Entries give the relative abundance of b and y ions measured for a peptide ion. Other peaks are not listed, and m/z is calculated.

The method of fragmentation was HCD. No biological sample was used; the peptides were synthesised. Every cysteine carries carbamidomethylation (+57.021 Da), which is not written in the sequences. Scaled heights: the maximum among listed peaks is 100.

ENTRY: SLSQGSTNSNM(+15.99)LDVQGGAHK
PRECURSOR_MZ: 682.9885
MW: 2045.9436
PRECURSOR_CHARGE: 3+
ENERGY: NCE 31
m/z  norm. int.  Ion
147.113  13  y1
201.123  100  b2
284.172  18  y2
288.155  16  b3
355.209  3  y3
412.230  12  y4
416.214  3  b4
462.749  3  y9++
469.252  45  y5
473.235  4  b5
536.266  13  y10++
560.267  5  b6
593.288  3  y11++
597.310  43  y6
636.804  8  y12++
693.825  4  y13++
696.379  29  y7
744.349  7  y14++
775.358  8  b8
787.865  7  y15++
811.406  42  y8
816.376  40  y16++
862.390  1  b9
880.405  5  y17++
923.921  10  y18++
924.490  20  y9
976.433  1  b10
1071.525  10  y10
1272.600  8  y12
1351.579  1  b13
1386.643  3  y13

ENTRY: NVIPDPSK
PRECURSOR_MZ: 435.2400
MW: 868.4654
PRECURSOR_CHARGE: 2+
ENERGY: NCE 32
m/z  norm. int.  Ion
147.113  37  y1
214.119  82  b2
234.145  8  y2
327.203  12  b3
328.684  3  y6++
331.198  100  y3
378.219  1  y7++
446.225  15  y4
539.282  3  b5
543.277  94  y5
656.361  60  y6
755.430  1  y7

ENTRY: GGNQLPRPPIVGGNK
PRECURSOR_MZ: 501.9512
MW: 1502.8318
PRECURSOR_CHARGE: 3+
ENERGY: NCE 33
m/z  norm. int.  Ion
115.050  8  b2
131.081  2  y2++
147.113  13  y1
229.093  13  b3
261.156  7  y2
318.177  5  y3
357.152  6  b4
375.199  18  y4
391.232  2  y8++
469.283  6  y9++
470.236  5  b5
474.267  16  y5
517.809  100  y10++
574.351  32  y11++
638.380  5  y12++
684.404  5  y7
695.402  2  y13++
723.390  7  b7
781.457  26  y8
937.558  1  y9
1034.611  5  y10

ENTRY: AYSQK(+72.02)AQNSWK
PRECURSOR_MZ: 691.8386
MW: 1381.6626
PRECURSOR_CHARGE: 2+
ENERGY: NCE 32
m/z  norm. int.  Ion
147.113  35  y1
235.108  72  b2
322.140  17  b3
333.192  22  y2
420.224  30  y3
450.198  4  b4
525.746  1  b9++
531.272  5  y8++
534.267  35  y4
574.788  7  y9++
618.786  1  b10++
650.314  9  b5
662.326  41  y5
721.352  2  b6
733.363  100  y6
849.410  1  b7
933.479  73  y7
963.453  1  b8
1061.537  9  y8
1148.569  50  y9

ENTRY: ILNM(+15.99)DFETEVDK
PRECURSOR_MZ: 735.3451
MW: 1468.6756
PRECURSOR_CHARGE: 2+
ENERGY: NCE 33
m/z  norm. int.  Ion
147.113  24  y1
227.175  22  b2
262.140  33  y2
341.218  14  b3
361.208  15  y3
488.254  3  b4
490.251  13  y4
565.240  4  y9++
591.298  26  y5
603.281  19  b5
622.261  2  y10++
720.341  20  y6
750.349  47  b6
867.409  28  y7
980.439  100  b8
982.436  38  y8
1129.472  14  y9
1243.515  20  y10
1356.599  3  y11

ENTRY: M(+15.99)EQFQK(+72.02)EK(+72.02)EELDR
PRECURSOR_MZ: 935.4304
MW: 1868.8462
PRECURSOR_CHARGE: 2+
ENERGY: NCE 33
m/z  norm. int.  Ion
175.119  55  y1
277.085  41  b2
290.146  23  y2
403.230  30  y3
405.144  79  b3
532.273  38  y4
552.212  17  b4
595.799  2  y8++
661.315  46  y5
680.271  6  b5
733.362  2  y10++
797.391  2  y11++
861.431  60  y6
880.387  4  b6
990.474  81  y7
1009.430  3  b7
1190.590  100  y8
1318.649  60  y9
1465.717  74  y10
1593.776  18  y11
1722.818  3  y12

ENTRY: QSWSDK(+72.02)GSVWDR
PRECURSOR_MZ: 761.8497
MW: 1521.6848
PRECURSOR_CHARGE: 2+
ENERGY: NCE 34
m/z  norm. int.  Ion
175.119  88  y1
216.098  28  b2
290.146  24  y2
476.225  58  y3
575.294  12  y4
662.326  18  y5
719.347  100  y6
919.463  83  y7
1034.490  57  y8
1121.522  85  y9
1307.601  37  y10
1394.634  11  y11

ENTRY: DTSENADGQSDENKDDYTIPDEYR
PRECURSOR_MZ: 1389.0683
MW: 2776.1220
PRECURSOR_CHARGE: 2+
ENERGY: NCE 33
m/z  norm. int.  Ion
175.119  8  y1
217.082  3  b2
338.182  21  y2
433.157  2  b4
467.225  23  y3
547.199  1  b5
582.252  2  y4
618.237  6  b6
679.305  100  y5
733.263  2  b7
790.285  2  b8
792.389  15  y6
893.436  15  y7
1022.940  7  y17++
1056.500  15  y8
1080.454  2  y18++
1171.527  11  y9
1172.994  3  y20++
1286.554  10  y10
1331.555  2  y23++
1414.649  4  y11
1528.691  4  y12
1657.734  4  y13
1721.637  2  b16
1772.761  2  y14
1859.793  2  y15